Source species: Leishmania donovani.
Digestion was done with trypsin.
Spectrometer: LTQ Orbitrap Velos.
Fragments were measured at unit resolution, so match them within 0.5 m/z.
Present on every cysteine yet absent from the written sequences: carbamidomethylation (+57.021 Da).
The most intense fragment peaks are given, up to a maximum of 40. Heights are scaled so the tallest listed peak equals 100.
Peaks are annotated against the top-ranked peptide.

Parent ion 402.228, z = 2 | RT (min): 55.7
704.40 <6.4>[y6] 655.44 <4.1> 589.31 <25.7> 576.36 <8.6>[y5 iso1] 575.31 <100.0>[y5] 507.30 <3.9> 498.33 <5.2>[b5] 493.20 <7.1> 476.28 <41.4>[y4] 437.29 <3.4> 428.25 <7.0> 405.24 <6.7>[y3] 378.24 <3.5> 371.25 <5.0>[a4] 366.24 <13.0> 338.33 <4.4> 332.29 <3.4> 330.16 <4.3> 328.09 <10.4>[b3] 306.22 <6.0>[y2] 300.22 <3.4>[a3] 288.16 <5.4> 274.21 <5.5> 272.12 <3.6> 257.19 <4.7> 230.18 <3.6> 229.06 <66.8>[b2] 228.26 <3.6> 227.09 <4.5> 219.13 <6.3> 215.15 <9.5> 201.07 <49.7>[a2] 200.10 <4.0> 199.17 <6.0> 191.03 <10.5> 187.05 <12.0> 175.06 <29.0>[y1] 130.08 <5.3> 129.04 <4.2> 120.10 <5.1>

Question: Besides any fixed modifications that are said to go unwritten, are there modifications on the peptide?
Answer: No.

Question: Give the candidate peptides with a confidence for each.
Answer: VEVAVMR
Estimated probability: 99%
Alternatives: -